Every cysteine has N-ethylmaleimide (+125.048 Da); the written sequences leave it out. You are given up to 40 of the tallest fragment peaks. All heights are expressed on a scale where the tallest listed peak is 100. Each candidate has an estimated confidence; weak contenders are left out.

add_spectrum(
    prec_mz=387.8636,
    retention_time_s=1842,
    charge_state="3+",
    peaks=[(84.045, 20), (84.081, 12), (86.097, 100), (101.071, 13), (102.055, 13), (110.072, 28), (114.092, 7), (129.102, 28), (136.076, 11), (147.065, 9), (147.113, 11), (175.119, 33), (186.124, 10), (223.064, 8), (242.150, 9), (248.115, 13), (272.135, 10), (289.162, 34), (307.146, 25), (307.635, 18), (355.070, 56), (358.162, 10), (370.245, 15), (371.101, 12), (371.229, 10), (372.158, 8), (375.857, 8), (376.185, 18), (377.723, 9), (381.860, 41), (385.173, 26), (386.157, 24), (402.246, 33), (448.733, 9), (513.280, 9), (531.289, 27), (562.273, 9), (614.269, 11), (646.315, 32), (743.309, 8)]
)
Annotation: Imm-E-H2O = 84.05, Imm-L/I = 86.10, a1+ = 101.07, Imm-E = 102.06, Imm-H = 110.07, y1+ = 175.12, b2-H2O+ = 248.12, y2-NH3+ = 272.14, y2+ = 289.16, b5-H2O++ = 307.15, b5-NH3++ = 307.64, int LDE = 358.16, b6-NH3++ = 372.16, prec-H2O+++ = 381.86, b3-H2O+ = 385.17, b3-NH3+ = 386.16, y3+ = 402.25, y7++ = 448.73, y4-H2O+ = 513.28, y4+ = 531.29, b5-NH3+ = 614.27, y5+ = 646.32, b6-NH3+ = 743.31
Top candidate: QHHLDELNR
ID confidence: 99%
PTMs: none; Calculated mass: 1160.5687 Da; Error: +0.3 ppm; Bonds covered: 6 of 8; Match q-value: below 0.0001; Source protein: DNA-directed RNA polymerase III subunit RPC2 (Polr3B, P25167); Organism: Drosophila melanogaster; Neutral mass: 1160.569 Da; Residues whose order the peaks leave open: Q1-H2, H3-L4

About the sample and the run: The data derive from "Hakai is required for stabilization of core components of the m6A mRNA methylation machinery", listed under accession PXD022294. Origin (species): Drosophila melanogaster. The study asks how the E3 ubiquitin ligase Hakai contributes to the m6A mRNA methyltransferase complex in Drosophila S2R+ cells. Proteome analyses compared Hakai-depleted cells with lacZ dsRNA control cells using SILAC forward and reverse label swaps, and label-free proteomes were acquired for control knockdowns. Sample details: strain: S2R+; material: cells; genotype: control knockdown (lacZ dsRNA). Protease for the digest: trypsin. MS instrument: Q Exactive Plus | fragmentation: HCD.